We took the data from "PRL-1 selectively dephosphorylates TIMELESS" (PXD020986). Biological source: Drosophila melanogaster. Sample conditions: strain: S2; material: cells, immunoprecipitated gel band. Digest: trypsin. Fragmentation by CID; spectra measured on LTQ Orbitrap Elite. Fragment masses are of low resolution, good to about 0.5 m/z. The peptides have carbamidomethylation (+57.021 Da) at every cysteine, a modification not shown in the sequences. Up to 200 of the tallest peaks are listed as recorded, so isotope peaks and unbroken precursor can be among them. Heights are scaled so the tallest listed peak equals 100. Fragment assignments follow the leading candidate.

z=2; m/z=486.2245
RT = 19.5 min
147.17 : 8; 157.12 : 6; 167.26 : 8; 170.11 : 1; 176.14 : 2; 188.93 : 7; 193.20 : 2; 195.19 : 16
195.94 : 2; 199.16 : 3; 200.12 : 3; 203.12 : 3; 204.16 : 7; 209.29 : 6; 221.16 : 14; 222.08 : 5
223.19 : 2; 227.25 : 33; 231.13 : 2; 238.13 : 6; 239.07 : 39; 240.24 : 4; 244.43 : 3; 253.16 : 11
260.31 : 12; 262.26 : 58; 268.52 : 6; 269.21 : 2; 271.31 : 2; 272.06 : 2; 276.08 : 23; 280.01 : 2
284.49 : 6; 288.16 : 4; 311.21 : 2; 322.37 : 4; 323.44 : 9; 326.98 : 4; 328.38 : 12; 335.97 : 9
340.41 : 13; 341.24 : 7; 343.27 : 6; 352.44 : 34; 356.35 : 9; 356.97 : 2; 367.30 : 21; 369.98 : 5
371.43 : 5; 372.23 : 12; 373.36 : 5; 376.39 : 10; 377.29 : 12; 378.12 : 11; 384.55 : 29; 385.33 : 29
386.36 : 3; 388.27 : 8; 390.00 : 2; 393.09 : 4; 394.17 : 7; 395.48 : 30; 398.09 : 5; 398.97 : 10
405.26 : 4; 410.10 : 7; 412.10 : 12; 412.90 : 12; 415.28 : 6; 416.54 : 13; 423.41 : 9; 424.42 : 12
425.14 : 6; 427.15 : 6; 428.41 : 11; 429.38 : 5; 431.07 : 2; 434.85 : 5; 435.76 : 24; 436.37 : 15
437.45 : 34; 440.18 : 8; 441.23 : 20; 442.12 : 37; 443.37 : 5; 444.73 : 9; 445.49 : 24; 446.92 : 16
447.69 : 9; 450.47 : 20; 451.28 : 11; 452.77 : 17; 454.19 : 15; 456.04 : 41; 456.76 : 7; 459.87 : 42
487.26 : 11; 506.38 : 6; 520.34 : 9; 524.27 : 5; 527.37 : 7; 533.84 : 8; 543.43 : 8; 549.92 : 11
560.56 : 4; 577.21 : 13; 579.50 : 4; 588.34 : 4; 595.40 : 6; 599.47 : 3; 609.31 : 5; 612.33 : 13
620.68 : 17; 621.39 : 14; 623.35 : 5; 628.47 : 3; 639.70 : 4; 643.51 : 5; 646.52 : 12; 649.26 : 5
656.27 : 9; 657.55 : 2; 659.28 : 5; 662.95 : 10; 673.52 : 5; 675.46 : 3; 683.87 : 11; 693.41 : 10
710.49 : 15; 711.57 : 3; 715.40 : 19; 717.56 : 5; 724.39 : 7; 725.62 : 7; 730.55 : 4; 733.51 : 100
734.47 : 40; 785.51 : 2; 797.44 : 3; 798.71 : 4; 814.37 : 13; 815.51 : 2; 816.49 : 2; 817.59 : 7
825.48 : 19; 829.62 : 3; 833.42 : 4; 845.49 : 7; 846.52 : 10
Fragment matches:
ion	m/z
y_1	147.17
y_2	262.26
y_3	377.29
y_4	506.38
y_6	733.51
b_2	239.07
b_3	352.44
b_5	595.40
b_6	710.49
b_7	825.48
b_2-H2O	221.16
b_6-NH3	693.41
b_6 isotope	711.57
y_6 isotope	734.47
Rank 1: THLNEDDK
Assignment confidence: 0.99
Competing matches: none found
Error: -1.2 ppm; Explained intensity: 23%; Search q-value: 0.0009; Observed mass: 970.434 Da; Termini: one end was not made by the enzyme; Residues whose order the peaks leave open: T1-H2